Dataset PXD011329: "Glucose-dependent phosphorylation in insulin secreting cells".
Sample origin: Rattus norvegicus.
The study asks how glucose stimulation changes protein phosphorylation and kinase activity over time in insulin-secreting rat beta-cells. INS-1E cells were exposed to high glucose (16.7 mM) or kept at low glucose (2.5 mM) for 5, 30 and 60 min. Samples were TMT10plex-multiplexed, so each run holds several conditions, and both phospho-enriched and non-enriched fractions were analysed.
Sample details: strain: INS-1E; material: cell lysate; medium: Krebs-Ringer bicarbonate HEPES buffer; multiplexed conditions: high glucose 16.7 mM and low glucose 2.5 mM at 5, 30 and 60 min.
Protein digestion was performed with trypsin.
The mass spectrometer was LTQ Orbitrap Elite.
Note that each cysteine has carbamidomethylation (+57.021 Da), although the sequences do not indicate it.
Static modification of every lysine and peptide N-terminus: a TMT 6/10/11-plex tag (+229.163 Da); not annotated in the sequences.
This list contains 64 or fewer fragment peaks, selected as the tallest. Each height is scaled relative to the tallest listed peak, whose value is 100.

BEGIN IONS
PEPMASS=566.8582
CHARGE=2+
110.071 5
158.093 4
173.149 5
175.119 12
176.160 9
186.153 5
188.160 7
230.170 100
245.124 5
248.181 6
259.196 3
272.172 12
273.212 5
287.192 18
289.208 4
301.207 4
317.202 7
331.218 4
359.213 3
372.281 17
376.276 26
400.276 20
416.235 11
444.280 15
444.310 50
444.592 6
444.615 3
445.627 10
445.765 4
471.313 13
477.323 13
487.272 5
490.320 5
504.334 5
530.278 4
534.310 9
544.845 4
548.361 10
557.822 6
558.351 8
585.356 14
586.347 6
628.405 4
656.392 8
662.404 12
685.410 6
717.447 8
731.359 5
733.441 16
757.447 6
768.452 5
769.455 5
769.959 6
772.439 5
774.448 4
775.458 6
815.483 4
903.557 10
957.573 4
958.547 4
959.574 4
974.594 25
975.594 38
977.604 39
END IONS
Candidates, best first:
* GIANATK: near certain
Elemental formula: C44[13C]8H91N11[15N]2O14; Calculated mass: 1131.7018 Da; Precursor mass error: +0.1 ppm; Explained intensity: 39%; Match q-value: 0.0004; Species: Rattus norvegicus; Neutral mass: 1131.702 Da
Ions assigned:
  230.170 whole tag
  259.196 a1+
  287.192 b1+
  372.281 a2+
  376.276 y1+
  400.276 b2+
  471.313 b3+
  477.323 y2+
  548.361 y3+
  585.356 b4+
  656.392 b5+
  662.404 y4+
  733.441 y5+
  757.447 b6+